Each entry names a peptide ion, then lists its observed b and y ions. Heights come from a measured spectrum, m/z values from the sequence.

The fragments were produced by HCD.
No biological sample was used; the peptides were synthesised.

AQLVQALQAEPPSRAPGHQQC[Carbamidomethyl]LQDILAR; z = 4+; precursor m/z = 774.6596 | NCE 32
175.119;190 y1,
200.103;1000 b2,
246.156;21 y2,
313.187;662 b3,
412.255;137 b4,
472.324;161 y4,
540.314;29 b5,
611.351;67 b6,
622.824;27 y10 2+,
682.022;255 y18 3+,
725.036;30 y19 3+,
768.391;91 y13 2+,
791.401;60 y21 3+,
803.910;38 y14 2+,
852.775;38 y23 3+,
928.484;88 y25 3+,
974.003;78 y17 2+,
974.507;112 b27 3+,
988.524;65 y8,
1022.529;987 y18 2+,
1087.050;132 y19 2+,
1116.583;69 y9,
1122.569;232 y20 2+,
1186.598;185 y21 2+,
1243.140;65 y22 2+,
1244.642;47 y10,
1278.659;42 y23 2+

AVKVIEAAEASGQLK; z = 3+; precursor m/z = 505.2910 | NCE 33
147.113;152 y1,
171.113;97 b2,
260.197;237 y2,
266.658;91 y5 2+,
299.208;58 b3,
302.177;24 y6 2+,
320.705;60 b6 2+,
356.224;73 b7 2+,
366.698;5 y7 2+,
388.255;49 y3,
391.742;40 b8 2+,
398.276;164 b4,
402.217;10 y8 2+,
445.277;388 y4,
456.263;35 b9 2+,
511.360;119 b5,
532.309;864 y5,
603.346;1000 y6,
627.838;40 b13 2+,
640.403;256 b6,
672.380;27 y13 2+,
711.440;382 b7,
732.389;492 y7,
782.477;198 b8,
803.426;132 y8,
874.463;44 y9,
911.520;82 b9,
1003.505;14 y10,
1116.589;11 y11,
1215.658;7 y12

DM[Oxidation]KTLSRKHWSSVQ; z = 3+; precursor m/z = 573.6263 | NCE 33
147.076;1000 y1,
246.145;104 y2,
263.070;69 b2,
333.177;5 y3,
391.165;15 b3,
420.209;12 y4,
436.225;15 y7 2+,
488.766;18 b8 2+,
557.295;18 b9 2+,
557.791;9 y9 2+,
614.333;19 y10 2+,
650.335;47 b10 2+,
664.857;74 y11 2+,
693.851;42 b11 2+,
728.905;128 y12 2+,
737.367;108 b12 2+,
743.347;19 y6,
786.901;158 b13 2+,
802.422;10 y13 2+,
871.442;23 y7

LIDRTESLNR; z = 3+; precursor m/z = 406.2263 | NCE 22
175.119;6 y1,
201.627;2 y3 2+,
227.175;46 b2,
245.143;4 y4 2+,
249.655;2 b4 2+,
289.162;12 y2,
300.179;2 b5 2+,
342.202;1 b3,
364.701;8 b6 2+,
402.246;11 y3,
408.217;3 b7 2+,
438.238;49 y7 2+,
489.278;43 y4,
495.752;1000 y8 2+,
498.303;1 b4,
552.294;545 y9 2+,
599.351;2 b5,
618.321;4 y5,
719.368;5 y6,
728.394;5 b6,
815.426;4 b7

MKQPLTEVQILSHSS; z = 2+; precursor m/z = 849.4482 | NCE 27
260.143;420 b2,
330.141;126 y3,
388.201;950 b3,
417.173;138 y4,
530.257;97 y5,
598.338;36 b5,
643.341;94 y6,
655.851;73 y12 2+,
719.880;117 y13 2+,
753.411;101 b13 2+,
771.400;96 y7,
783.928;43 y14 2+,
796.927;132 b14 2+,
828.428;77 b7,
870.468;87 y8,
999.511;98 y9,
1100.558;116 y10,
1168.639;39 b10,
1213.642;30 y11,
1281.724;34 b11,
1310.695;1000 y12,
1438.754;47 y13

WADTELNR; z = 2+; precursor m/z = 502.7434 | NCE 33
175.119;344 y1,
258.124;63 b2,
266.148;33 y4 2+,
289.162;117 y2,
402.246;246 y3,
531.289;172 y4,
632.336;536 y5,
747.363;1000 y6,
818.400;821 y7

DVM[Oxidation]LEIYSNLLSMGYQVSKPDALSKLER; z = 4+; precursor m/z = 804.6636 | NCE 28
175.119;179 y1,
215.103;180 b2,
249.157;99 y6 3+,
362.138;510 b3,
475.222;134 b4,
514.790;78 y9 2+,
604.265;258 b5,
622.354;63 y11 2+,
637.000;67 y17 3+,
671.888;49 y12 2+,
717.349;115 b6,
735.917;91 y13 2+,
779.414;67 y21 3+,
817.449;190 y14 2+,
845.960;542 y15 2+,
871.463;61 y23 3+,
911.480;323 y16 2+,
914.477;77 y24 3+,
954.996;1000 y17 2+,
1011.538;566 y18 2+,
1028.573;465 y9,
1068.080;105 y19 2+,
1125.102;80 y20 2+,
1168.618;184 y21 2+,
1243.700;85 y11,
1250.149;78 y22 2+

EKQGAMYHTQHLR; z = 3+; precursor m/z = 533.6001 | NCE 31
175.119;174 y1,
258.145;58 b2,
288.203;97 y2,
327.688;55 y5 2+,
386.203;154 b3,
396.217;266 y6 2+,
425.262;145 y3,
477.749;124 y7 2+,
543.269;159 y8 2+,
553.320;228 y4,
578.788;151 y9 2+,
607.298;1000 y10 2+,
645.302;17 b6,
654.368;518 y5,
671.328;389 y11 2+,
791.427;334 y6,
954.490;135 y7,
1085.531;48 y8,
1156.568;15 y9

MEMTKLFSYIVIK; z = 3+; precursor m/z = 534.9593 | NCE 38
147.113;1000 y1,
260.197;925 y2,
261.090;893 b2,
359.265;556 y3,
392.131;76 b3,
435.260;64 y7 2+,
472.349;257 y4,
493.179;60 b4,
555.850;143 y9 2+,
635.413;167 y5,
671.894;53 y11 2+,
722.445;484 y6,
734.358;108 b6,
736.415;58 y12 2+,
869.513;799 y7,
982.597;527 y8,
1110.692;122 y9,
1131.521;53 b9,
1211.740;55 y10

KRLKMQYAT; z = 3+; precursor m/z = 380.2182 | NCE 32
120.066;1000 y1,
191.103;39 y2,
285.203;46 b2,
329.215;206 b5 2+,
393.244;136 b6 2+,
398.287;131 b3,
474.776;114 b7 2+,
526.382;87 b4,
657.423;92 b5,
785.481;119 b6